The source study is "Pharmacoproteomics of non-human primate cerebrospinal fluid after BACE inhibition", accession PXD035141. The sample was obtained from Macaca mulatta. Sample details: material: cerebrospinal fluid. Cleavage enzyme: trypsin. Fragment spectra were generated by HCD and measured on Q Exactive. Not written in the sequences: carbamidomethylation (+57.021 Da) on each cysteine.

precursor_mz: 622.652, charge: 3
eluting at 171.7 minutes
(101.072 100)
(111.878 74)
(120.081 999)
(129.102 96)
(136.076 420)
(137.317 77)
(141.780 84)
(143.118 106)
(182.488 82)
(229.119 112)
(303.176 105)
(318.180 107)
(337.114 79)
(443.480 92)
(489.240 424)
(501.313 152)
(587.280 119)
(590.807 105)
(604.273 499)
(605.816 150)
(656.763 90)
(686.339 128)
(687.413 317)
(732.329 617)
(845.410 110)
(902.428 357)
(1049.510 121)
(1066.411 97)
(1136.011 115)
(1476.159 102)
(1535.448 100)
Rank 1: VEGTAFVIFGIQDGEQR - 0.99
Calculated mass: 1864.9319 Da | Matched intensity: 62% | Backbone bonds with an ion: 8 of 16 | Precursor neutral mass: 1864.934 Da | Stretches of unproven order: V1-E2, G3-I8, G14-E15, Q16-R17
Fragment matches: 101.072 = Imm-Q | 120.081 = Imm-F | 229.119 = b2+ | 303.176 = y2+ | 318.180 = AFV internal | 489.240 = y4+ | 587.280 = b6-H2O+ | 604.273 = y5+ | 686.339 = b7-H2O+ | 732.329 = y6+ | 845.410 = y7+ | 902.428 = y8+ | 1049.510 = y9+